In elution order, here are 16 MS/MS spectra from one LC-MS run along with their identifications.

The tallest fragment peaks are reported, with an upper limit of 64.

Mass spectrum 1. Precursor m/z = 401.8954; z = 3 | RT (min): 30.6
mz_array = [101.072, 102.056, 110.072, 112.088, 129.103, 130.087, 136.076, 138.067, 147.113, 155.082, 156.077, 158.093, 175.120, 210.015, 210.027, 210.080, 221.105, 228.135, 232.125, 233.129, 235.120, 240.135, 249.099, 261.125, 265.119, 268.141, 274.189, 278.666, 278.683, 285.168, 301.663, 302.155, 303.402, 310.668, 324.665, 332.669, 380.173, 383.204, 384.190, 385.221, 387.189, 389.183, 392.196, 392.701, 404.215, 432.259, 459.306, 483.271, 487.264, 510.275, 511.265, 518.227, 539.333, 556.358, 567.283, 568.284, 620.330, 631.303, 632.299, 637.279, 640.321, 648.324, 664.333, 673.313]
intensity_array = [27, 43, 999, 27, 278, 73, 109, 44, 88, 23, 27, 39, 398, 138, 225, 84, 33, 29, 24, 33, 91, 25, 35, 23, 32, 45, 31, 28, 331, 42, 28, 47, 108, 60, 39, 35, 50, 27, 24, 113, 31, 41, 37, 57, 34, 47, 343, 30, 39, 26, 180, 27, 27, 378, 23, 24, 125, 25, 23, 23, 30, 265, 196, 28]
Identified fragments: {"110.072": "immonium H", "175.120": "y(1)", "556.358": "y(5)", "459.306": "y(4)", "278.683": "y(5)^2", "648.324": "b(5)", "511.265": "b(4)", "620.330": "a(5)", "235.120": "internal HP", "392.701": "b(7)-H2O^2", "268.141": "b(2)-NH3", "102.056": "immonium E", "285.168": "b(2)", "324.665": "b(5)^2", "158.093": "y(1)-NH3", "274.189": "y(2)", "483.271": "a(4)", "539.333": "y(5)-NH3", "101.072": "a(1)", "383.204": "internal RPE", "112.088": "immonium R-NH3", "631.303": "b(5)-NH3", "155.082": "internal PG"}
Best candidate: QRPEHPGKVR
Conf.: firm

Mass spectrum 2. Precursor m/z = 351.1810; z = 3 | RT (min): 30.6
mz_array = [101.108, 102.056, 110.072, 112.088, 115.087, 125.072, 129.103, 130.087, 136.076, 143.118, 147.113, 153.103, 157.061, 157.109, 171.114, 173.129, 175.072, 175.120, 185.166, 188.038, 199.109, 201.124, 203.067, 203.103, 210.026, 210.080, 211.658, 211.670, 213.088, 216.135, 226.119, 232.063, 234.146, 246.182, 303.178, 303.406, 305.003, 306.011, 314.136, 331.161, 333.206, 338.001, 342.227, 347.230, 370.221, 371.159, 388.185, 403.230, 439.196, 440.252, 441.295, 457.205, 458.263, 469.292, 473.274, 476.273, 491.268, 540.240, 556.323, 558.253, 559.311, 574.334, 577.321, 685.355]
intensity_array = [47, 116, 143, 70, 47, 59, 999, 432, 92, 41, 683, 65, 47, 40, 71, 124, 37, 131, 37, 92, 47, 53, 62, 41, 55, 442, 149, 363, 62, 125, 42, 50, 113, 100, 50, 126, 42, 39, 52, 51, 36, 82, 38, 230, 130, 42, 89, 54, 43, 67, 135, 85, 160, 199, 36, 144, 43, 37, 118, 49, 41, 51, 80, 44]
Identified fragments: {"129.103": "y(1)-H2O", "147.113": "y(1)", "130.087": "y(1)-NH3", "347.230": "y(3)", "458.263": "y(4)-H2O", "476.273": "y(4)", "216.135": "b(2)", "102.056": "immonium E", "246.182": "y(2)", "388.185": "b(4)", "457.205": "b(5)-H2O", "577.321": "y(5)", "314.136": "b(3)-NH3", "331.161": "b(3)", "558.253": "b(6)-H2O", "199.109": "b(2)-NH3", "101.108": "a(1)", "371.159": "b(4)-NH3", "559.311": "y(5)-H2O"}
Best candidate: KSDGSTETVK
Conf.: firm

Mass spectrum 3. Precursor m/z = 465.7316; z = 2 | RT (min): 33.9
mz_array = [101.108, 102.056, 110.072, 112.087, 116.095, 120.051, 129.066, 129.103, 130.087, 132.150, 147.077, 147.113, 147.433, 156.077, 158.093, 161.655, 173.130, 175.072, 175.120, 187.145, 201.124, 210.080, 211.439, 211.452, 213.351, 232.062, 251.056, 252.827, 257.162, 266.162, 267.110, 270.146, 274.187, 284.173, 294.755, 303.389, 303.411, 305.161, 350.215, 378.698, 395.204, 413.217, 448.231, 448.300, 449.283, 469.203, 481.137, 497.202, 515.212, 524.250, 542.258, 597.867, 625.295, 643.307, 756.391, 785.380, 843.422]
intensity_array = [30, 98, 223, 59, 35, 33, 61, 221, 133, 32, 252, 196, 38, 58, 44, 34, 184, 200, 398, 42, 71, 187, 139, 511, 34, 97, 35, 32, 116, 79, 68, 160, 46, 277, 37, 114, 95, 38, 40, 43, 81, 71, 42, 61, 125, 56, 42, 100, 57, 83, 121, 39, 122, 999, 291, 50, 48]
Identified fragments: {"643.307": "y(5)", "756.391": "y(6)", "284.173": "y(2)", "147.077": "a(2)", "110.072": "immonium H", "129.103": "y(1)-H2O", "175.072": "b(2)", "147.113": "y(1)", "173.130": "internal SI-CO", "270.146": "b(3)-H2O", "130.087": "y(1)-NH3", "625.295": "y(5)-H2O", "542.258": "y(4)", "497.202": "internal TEEH", "102.056": "immonium E", "524.250": "y(4)-H2O", "395.204": "y(3)-H2O", "266.162": "y(2)-H2O", "413.217": "y(3)", "201.124": "internal SI", "267.110": "internal EH", "843.422": "y(7)", "378.698": "y(6)^2", "101.108": "immonium K"}
Best candidate: SSITEEHK
Conf.: firm

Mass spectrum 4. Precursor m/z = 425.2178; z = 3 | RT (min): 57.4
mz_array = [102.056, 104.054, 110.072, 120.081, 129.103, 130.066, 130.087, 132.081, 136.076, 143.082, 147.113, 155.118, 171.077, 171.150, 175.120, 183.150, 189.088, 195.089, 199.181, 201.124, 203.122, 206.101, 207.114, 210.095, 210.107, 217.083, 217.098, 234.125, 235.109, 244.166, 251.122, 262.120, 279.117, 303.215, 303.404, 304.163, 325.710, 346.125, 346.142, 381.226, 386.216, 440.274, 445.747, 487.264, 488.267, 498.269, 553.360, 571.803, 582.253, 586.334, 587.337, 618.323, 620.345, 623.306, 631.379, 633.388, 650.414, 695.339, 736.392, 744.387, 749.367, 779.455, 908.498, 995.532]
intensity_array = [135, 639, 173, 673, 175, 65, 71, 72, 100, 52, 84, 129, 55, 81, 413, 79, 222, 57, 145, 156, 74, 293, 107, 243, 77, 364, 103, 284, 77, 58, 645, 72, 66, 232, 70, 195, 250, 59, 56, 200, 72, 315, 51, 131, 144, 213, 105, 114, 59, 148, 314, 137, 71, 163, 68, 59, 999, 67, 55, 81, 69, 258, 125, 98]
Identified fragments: {"650.414": "y(5)", "120.081": "immonium F", "251.122": "a(2)", "104.054": "immonium M", "175.120": "y(1)", "217.083": "internal SE", "440.274": "y(3)", "779.455": "y(6)", "325.710": "y(5)^2", "303.215": "y(2)", "189.088": "internal SE-CO", "498.269": "y(8)^2", "381.226": "y(6)-H2O^2", "110.072": "immonium H", "102.056": "immonium E", "908.498": "y(7)", "571.803": "y(9)^2", "207.114": "internal FS-CO", "553.360": "y(4)", "217.098": "internal FS-H2O", "995.532": "y(8)", "235.109": "internal FS", "279.117": "b(2)", "633.388": "y(5)-NH3", "346.125": "internal SEE", "445.747": "y(7)-H2O^2"}
Best candidate: MFSEEPIHKR
Conf.: firm

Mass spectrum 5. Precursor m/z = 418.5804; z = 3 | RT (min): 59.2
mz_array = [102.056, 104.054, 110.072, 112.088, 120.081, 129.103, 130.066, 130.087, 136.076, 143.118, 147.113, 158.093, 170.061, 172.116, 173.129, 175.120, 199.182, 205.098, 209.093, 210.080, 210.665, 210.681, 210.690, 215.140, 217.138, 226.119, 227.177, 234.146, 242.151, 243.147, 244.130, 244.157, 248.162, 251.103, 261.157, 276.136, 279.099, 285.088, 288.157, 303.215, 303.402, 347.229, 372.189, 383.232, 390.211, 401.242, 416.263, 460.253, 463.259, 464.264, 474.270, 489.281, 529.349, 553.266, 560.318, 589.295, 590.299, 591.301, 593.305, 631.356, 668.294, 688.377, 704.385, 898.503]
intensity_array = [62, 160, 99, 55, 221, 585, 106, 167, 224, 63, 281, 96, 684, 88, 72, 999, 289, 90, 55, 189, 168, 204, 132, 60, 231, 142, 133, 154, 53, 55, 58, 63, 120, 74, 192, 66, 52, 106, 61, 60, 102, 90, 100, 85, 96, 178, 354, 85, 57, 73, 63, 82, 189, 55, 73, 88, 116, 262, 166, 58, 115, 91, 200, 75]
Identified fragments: {"129.103": "y(1)-H2O", "147.113": "y(1)", "130.087": "y(1)-NH3", "234.146": "y(2)", "110.072": "immonium H", "347.229": "y(3)", "898.503": "y(8)", "215.140": "y(4)-NH3^2"}
Best candidate: INKHSIDVISK
Conf.: good

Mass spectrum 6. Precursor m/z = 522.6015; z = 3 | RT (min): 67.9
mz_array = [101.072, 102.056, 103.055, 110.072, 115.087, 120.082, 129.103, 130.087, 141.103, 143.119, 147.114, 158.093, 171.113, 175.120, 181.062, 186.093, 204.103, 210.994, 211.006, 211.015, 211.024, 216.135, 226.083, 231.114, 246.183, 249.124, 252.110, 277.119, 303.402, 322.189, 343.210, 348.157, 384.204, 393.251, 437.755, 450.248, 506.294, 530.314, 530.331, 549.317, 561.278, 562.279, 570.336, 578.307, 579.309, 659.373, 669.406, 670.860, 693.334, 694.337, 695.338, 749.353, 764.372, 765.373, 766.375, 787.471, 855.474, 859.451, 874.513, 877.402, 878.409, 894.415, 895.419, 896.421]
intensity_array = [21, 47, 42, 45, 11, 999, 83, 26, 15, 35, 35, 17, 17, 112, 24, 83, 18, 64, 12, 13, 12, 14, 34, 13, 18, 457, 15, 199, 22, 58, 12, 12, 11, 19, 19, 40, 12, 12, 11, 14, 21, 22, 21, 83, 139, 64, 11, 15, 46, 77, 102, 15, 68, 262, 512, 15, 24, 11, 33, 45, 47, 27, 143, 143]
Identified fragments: {"120.082": "immonium F", "129.103": "y(1)-H2O", "102.056": "immonium E", "110.072": "immonium H", "147.114": "y(1)", "226.083": "b(2)", "130.087": "y(1)-NH3", "855.474": "y(7)", "101.072": "immonium Q", "393.251": "y(3)", "246.183": "y(2)", "670.860": "y(11)^2", "530.314": "y(4)", "506.294": "y(8)^2", "384.204": "internal VHF"}
Best candidate: (pyro)-QNSNQRPEVHFVK
Conf.: firm

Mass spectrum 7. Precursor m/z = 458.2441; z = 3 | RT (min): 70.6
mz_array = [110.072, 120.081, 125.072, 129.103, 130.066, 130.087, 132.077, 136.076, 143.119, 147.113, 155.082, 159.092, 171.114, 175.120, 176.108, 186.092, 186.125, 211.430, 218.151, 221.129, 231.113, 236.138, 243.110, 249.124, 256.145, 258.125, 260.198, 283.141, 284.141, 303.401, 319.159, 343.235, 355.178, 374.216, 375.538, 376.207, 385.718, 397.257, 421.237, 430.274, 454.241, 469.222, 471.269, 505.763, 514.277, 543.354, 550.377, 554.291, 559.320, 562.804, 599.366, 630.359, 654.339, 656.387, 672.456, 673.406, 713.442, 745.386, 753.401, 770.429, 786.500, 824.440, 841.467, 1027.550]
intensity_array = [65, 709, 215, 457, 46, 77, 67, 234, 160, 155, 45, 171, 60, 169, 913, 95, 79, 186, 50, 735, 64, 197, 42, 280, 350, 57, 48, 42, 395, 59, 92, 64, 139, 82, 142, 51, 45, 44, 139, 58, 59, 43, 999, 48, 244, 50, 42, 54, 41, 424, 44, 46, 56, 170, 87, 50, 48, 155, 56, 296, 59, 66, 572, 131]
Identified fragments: {"471.269": "y(4)", "221.129": "a(2)", "120.081": "immonium F", "841.467": "y(8)", "562.804": "y(10)^2", "284.141": "internal PW", "256.145": "internal PW-CO", "770.429": "y(7)", "249.124": "b(2)", "514.277": "y(9)^2", "236.138": "y(4)^2", "159.092": "immonium W", "656.387": "y(6)", "175.120": "y(1)", "375.538": "y(10)^3", "355.178": "internal PWA", "421.237": "y(8)^2", "1027.550": "y(9)", "374.216": "y(3)", "186.125": "internal GK", "824.440": "y(8)-NH3", "231.113": "b(2)-H2O", "454.241": "y(4)-NH3", "258.125": "internal WA", "753.401": "y(7)-NH3", "654.339": "internal PWANGK", "554.291": "y(10)-NH3^2", "505.763": "y(9)-NH3^2", "385.718": "y(7)^2", "599.366": "y(5)", "469.222": "internal PWAN", "243.110": "internal ANG"}
Best candidate: FTPWANGKPAQR
Conf.: firm

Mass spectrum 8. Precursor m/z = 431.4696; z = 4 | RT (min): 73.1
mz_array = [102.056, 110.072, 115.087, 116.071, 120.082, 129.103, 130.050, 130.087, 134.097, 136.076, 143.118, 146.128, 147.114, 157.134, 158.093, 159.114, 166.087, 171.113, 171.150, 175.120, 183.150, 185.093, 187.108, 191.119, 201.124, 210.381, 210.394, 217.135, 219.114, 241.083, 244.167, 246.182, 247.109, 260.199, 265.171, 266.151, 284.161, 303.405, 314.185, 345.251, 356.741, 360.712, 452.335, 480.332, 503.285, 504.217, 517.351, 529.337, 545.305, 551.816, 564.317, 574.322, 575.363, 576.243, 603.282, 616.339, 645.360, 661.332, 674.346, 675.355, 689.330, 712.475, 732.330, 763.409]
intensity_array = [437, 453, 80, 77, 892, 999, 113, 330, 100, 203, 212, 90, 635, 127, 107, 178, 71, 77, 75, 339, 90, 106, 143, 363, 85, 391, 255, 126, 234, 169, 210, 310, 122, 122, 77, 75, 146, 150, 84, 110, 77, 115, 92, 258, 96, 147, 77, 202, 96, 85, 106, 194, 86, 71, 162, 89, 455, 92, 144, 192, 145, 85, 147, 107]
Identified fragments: {"129.103": "y(1)-H2O", "120.082": "immonium F", "147.114": "y(1)", "110.072": "immonium H", "102.056": "immonium E", "130.087": "y(1)-NH3", "246.182": "y(2)", "529.337": "y(5)", "603.282": "b(5)-CH4SO", "284.161": "internal PSV", "345.251": "y(3)", "265.171": "y(5)^2", "266.151": "internal PSV-H2O"}
Best candidate: KM(ox)DFEHKFDPSVVK
Conf.: good

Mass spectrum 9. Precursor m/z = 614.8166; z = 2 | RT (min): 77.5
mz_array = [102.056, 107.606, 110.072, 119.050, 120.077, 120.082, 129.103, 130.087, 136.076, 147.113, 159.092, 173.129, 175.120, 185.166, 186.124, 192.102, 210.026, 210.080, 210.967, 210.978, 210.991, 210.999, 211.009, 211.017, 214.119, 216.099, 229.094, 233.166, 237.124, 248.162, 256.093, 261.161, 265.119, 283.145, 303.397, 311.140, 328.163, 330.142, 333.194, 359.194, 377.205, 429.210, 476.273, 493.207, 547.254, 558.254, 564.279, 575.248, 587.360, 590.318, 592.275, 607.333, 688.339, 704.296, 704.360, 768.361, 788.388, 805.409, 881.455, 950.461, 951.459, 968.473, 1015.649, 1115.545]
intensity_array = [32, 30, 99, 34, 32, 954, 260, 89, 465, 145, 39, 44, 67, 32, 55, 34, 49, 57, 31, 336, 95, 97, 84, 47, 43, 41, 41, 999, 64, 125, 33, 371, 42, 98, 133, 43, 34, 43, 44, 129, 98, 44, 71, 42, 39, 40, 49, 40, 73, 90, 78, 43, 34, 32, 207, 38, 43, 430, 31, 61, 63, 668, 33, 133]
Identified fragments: {"233.166": "a(2)", "120.082": "immonium F", "968.473": "y(8)", "136.076": "immonium Y", "805.409": "y(7)", "261.161": "b(2)", "129.103": "y(1)-H2O", "704.360": "y(6)", "147.113": "y(1)", "1115.545": "y(9)", "359.194": "y(3)-H2O", "248.162": "y(2)", "377.205": "y(3)", "283.145": "internal FY-CO", "590.318": "y(5)", "130.087": "y(1)-NH3", "476.273": "y(4)", "237.124": "internal YT-CO", "951.459": "y(8)-H2O M+1", "950.461": "y(8)-H2O", "186.124": "internal NV-CO", "429.210": "internal TNNV", "214.119": "internal NV", "311.140": "internal FY", "330.142": "internal TNN", "788.388": "y(7)-NH3", "493.207": "internal YTNN", "265.119": "internal YT", "229.094": "internal NN", "216.099": "internal TN", "328.163": "internal NNV", "102.056": "immonium E"}
Best candidate: LFYTNNVETK
Conf.: firm

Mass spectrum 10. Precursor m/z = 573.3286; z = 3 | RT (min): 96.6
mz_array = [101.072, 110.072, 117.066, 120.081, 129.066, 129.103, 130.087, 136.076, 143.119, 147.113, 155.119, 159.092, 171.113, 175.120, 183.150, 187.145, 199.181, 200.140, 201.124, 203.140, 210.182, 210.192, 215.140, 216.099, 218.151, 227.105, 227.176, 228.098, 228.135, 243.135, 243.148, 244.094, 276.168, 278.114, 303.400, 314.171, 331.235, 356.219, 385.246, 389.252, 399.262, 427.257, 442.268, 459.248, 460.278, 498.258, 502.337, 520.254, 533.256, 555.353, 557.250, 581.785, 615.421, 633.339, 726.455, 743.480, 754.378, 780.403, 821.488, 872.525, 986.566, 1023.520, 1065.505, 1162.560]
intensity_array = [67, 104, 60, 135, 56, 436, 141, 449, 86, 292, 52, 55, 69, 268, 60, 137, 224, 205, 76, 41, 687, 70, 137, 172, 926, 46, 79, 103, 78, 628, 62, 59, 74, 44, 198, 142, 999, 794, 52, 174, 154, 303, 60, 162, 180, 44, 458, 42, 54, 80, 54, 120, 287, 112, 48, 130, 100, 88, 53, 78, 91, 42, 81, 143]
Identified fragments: {"502.337": "y(4)", "136.076": "immonium Y", "615.421": "y(5)", "175.120": "y(1)", "389.252": "y(3)", "743.480": "y(6)", "633.339": "b(5)", "986.566": "y(8)", "872.525": "y(7)", "276.168": "y(2)", "101.072": "immonium Q", "726.455": "y(6)-NH3", "278.114": "b(2)", "520.254": "b(4)"}
Best candidate: YNKNIVNEQILLTR
Conf.: firm

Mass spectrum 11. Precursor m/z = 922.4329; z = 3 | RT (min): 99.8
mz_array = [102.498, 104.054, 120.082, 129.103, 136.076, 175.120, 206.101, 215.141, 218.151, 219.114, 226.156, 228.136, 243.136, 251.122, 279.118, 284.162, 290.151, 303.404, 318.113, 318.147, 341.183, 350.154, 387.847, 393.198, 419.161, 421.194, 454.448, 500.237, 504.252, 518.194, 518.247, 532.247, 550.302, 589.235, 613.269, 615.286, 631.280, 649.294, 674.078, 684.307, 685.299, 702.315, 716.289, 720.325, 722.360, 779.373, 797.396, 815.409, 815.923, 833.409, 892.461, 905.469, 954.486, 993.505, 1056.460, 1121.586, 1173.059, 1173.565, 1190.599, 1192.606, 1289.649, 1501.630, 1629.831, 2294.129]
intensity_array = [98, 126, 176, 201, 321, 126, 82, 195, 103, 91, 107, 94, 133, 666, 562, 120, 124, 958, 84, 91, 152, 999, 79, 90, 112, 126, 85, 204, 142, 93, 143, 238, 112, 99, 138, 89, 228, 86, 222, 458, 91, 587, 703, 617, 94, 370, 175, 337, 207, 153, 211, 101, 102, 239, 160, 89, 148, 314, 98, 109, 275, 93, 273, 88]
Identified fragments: {"350.154": "b(3)", "251.122": "a(2)", "279.118": "b(2)", "779.373": "y(8)", "1173.565": "y(24)^2 M+1", "1289.649": "y(13)", "1629.831": "y(16)", "993.505": "y(10)", "892.461": "y(9)", "500.237": "b(5)-H2O", "129.103": "y(1)-H2O", "120.082": "immonium F", "341.183": "internal DPK", "1173.059": "y(24)^2", "518.247": "b(5)", "104.054": "immonium M", "421.194": "b(4)", "290.151": "internal FAA", "550.302": "y(5)", "1192.606": "y(12)", "218.151": "y(2)", "228.136": "internal LGG", "722.360": "y(7)", "393.198": "a(4)"}
Best candidate: MFAAPNSSTGGDPKDPAQTLGGDFNAAK
Conf.: good

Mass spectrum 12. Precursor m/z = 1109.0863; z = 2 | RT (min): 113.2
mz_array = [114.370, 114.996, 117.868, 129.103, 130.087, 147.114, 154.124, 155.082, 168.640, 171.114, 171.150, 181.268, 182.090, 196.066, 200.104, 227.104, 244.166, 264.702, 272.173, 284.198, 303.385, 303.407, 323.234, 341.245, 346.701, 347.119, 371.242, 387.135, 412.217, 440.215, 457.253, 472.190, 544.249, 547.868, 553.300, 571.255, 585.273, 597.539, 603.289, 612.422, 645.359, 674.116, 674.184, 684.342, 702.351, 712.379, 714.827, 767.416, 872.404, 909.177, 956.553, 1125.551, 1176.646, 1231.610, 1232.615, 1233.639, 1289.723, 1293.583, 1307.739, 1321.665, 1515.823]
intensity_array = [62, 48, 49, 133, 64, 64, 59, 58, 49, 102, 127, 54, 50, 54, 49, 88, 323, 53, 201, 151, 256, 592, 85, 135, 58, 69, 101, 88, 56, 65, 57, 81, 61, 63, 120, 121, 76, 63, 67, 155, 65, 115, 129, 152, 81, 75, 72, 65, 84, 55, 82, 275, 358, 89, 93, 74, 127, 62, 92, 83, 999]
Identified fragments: {"1515.823": "y(13)", "1176.646": "y(10)", "272.173": "y(2)", "612.422": "y(5)", "684.342": "b(7)-H2O", "1289.723": "y(11)", "571.255": "b(6)-H2O", "171.114": "b(2)", "371.242": "y(3)", "956.553": "y(8)", "702.351": "b(7)"}
Best candidate: VAEGMTLPELGYTQDKIVPR
Conf.: good

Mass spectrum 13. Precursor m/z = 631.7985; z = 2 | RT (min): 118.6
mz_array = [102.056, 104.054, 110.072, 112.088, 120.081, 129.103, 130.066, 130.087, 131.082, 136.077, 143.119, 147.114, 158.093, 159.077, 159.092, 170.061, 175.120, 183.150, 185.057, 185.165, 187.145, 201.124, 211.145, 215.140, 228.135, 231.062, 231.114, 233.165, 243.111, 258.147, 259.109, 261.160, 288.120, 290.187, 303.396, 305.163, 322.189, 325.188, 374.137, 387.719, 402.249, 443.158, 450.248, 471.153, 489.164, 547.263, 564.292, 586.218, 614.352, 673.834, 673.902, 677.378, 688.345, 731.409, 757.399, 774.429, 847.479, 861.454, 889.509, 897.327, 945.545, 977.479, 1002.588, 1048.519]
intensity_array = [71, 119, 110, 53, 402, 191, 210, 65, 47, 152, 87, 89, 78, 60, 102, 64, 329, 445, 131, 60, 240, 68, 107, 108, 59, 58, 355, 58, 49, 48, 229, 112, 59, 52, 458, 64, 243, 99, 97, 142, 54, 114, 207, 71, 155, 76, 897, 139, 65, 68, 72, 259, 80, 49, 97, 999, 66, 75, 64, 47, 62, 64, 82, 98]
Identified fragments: {"774.429": "y(6)", "564.292": "y(4)", "183.150": "internal PI-CO", "120.081": "immonium F", "231.114": "a(2)", "175.120": "y(1)", "677.378": "y(5)", "322.189": "y(2)", "259.109": "b(2)", "450.248": "y(3)", "489.164": "b(4)", "387.719": "y(6)^2", "586.218": "b(5)", "211.145": "internal PI", "325.188": "internal PIN", "374.137": "b(3)", "757.399": "y(6)-NH3", "158.093": "y(1)-NH3", "547.263": "y(4)-NH3", "471.153": "b(4)-H2O", "305.163": "y(2)-NH3", "228.135": "internal IN", "231.062": "internal DD", "112.088": "immonium R-NH3", "243.111": "internal NQ"}
Best candidate: (pyro)-QFDDPINQFR
Conf.: firm

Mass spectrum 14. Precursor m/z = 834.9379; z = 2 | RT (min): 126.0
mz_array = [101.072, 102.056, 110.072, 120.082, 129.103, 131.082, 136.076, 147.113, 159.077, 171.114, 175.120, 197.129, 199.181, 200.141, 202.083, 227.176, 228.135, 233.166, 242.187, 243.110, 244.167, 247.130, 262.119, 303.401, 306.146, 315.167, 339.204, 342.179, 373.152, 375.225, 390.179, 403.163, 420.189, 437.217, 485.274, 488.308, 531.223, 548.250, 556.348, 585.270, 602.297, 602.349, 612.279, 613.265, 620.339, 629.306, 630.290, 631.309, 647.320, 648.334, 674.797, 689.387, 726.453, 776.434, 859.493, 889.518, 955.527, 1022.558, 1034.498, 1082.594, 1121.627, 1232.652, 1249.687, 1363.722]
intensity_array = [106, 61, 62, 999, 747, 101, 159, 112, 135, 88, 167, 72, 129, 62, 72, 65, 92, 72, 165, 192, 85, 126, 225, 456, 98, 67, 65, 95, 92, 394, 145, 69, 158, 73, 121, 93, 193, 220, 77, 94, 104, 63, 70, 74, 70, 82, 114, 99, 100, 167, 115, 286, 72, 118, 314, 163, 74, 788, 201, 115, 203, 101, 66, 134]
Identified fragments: {"120.082": "immonium F", "1022.558": "y(9)", "375.225": "y(3)", "859.493": "y(8)", "689.387": "y(6)", "262.119": "internal FN", "548.250": "b(5)", "1121.627": "y(10)", "531.223": "b(5)-NH3", "243.110": "internal NQ", "242.187": "internal LK", "136.076": "immonium Y", "420.189": "b(4)", "390.179": "internal FNQ", "159.077": "b(2)", "1363.722": "y(12)", "247.130": "y(2)", "630.290": "b(6)-NH3", "101.072": "immonium Q", "1232.652": "y(11)-NH3", "131.082": "a(2)", "647.320": "b(6)", "306.146": "b(3)", "342.179": "internal NQV", "488.308": "y(4)", "228.135": "internal QV", "171.114": "internal GL", "629.306": "b(6)-H2O", "202.083": "internal SN", "403.163": "b(4)-NH3", "315.167": "internal LSN", "1249.687": "y(11)", "602.349": "y(5)", "200.141": "internal QV-CO"}
Best candidate: SAFNQVYGLSNLKLD
Conf.: firm

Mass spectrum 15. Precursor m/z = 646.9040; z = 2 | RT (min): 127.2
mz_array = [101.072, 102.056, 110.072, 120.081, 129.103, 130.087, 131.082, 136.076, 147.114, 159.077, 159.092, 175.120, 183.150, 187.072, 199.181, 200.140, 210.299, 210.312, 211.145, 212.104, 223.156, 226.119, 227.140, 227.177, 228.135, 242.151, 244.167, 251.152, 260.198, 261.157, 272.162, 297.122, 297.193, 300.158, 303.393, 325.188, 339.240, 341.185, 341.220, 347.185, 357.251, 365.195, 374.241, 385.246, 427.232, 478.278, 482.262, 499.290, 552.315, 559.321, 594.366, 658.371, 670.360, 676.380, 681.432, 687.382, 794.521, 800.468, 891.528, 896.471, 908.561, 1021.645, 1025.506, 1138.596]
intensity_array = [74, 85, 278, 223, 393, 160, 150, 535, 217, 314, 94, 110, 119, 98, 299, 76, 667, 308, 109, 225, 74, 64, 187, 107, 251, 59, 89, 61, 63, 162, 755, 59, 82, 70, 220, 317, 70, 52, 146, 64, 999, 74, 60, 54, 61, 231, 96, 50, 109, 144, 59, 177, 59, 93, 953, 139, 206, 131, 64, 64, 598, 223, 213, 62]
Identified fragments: {"357.251": "y(3)", "681.432": "y(6)", "272.162": "b(3)", "908.561": "y(8)", "129.103": "y(1)-H2O", "325.188": "internal NLP", "159.077": "b(2)", "199.181": "internal LI-CO", "228.135": "internal IN", "212.104": "internal PN", "1021.645": "y(9)", "147.114": "y(1)", "794.521": "y(7)", "130.087": "y(1)-NH3", "131.082": "a(2)", "341.220": "y(6)^2", "183.150": "internal LP-CO", "211.145": "internal LP", "227.177": "internal LI", "482.262": "b(5)-NH3", "244.167": "a(3)", "200.140": "internal IN-CO", "339.240": "y(3)-H2O", "891.528": "y(8)-NH3", "260.198": "y(2)", "594.366": "b(6)-H2O", "385.246": "b(4)", "499.290": "b(5)"}
Best candidate: SALINLPNIPLK
Conf.: firm

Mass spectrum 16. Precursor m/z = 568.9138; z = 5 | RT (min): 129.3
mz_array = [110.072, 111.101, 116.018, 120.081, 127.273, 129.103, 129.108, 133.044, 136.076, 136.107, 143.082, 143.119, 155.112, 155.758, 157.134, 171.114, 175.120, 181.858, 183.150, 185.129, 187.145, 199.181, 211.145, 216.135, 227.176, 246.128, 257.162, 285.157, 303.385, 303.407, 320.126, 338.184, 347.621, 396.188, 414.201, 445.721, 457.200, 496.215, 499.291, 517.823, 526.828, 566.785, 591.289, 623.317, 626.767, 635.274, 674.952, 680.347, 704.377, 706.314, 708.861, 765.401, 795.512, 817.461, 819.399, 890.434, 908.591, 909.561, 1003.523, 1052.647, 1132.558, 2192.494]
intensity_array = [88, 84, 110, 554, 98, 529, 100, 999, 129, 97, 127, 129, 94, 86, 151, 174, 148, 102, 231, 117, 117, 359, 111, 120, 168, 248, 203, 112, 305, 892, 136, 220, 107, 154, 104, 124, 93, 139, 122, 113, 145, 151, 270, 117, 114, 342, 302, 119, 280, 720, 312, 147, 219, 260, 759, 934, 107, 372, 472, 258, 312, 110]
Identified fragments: {"133.044": "immonium C(cam)", "890.434": "y(7)", "819.399": "y(6)", "706.314": "y(5)", "1003.523": "y(8)", "635.274": "y(4)", "708.861": "y(13)^2", "1132.558": "y(9)", "1052.647": "b(11)", "183.150": "internal PI-CO", "338.184": "y(2)", "795.512": "b(8)", "171.114": "internal VA", "157.134": "internal AI-CO", "566.785": "y(9)^2", "175.120": "y(1)", "765.401": "y(14)^2", "526.828": "b(11)^2", "143.119": "internal VA-CO", "136.076": "immonium Y", "143.082": "internal AA", "445.721": "y(7)^2", "216.135": "b(2)", "680.347": "y(12)^2", "185.129": "internal AI", "517.823": "b(11)-H2O^2", "285.157": "internal LGGG", "211.145": "internal PI", "908.591": "b(9)", "110.072": "immonium H"}
Best candidate: SKKPIVAAISGVC(cam)LGGGLELALAC(cam)HYR
Conf.: firm

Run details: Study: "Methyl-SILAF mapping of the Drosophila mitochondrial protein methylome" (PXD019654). organism=Drosophila melanogaster. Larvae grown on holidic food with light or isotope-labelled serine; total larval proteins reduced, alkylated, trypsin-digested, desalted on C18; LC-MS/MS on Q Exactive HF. Digestion was done with trypsin. Fragmentation method: HCD.